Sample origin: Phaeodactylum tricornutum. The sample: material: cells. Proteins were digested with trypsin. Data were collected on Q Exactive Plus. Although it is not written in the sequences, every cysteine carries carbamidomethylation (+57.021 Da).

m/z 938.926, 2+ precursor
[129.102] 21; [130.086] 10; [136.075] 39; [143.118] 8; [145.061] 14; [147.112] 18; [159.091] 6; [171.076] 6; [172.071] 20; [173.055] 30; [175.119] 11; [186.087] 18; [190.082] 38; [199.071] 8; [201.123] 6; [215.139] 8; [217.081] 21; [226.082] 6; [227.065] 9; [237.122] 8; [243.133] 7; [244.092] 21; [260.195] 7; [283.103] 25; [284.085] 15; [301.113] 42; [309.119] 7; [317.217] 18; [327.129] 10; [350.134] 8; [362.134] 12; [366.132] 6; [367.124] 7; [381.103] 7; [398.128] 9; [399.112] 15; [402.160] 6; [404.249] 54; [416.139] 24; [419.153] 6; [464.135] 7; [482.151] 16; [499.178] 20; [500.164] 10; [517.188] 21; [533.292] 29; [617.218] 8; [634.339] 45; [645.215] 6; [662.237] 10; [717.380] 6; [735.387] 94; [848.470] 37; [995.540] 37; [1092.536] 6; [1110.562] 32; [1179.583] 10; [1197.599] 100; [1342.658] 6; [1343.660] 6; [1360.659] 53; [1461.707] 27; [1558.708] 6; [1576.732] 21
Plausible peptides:
- DGQDTYSDFITTESGLK (prob. 99%)
Organism: Phaeodactylum tricornutum | Precursor neutral mass: 1875.837 Da | Specificity: one end was not made by the enzyme
Peaks accounted for:
mz,ion
129.102,y1-H2O
130.086,y1-NH3
136.075,Imm-Y
145.061,a2
147.112,y1
173.055,b2
186.087,internal GQ
199.071,internal DT-H2O
215.139,internal IT
217.081,internal DT
244.092,internal QD
260.195,y2
283.103,b3-H2O
284.085,b3-NH3
301.113,b3
317.217,y3
350.134,internal SDF
398.128,b4-H2O
399.112,b4-NH3
402.160,internal GQDT
404.249,y4
416.139,b4
499.178,b5-H2O
500.164,b5-NH3
517.188,b5
533.292,y5
634.339,y6
662.237,b6-H2O
717.380,y7-H2O
735.387,y7
848.470,y8
995.540,y9
1110.562,y10
1179.583,y11-H2O
1197.599,y11
1342.658,y12-H2O
1343.660,y12-H2O iso1
1360.659,y12
1461.707,y13
1576.732,y14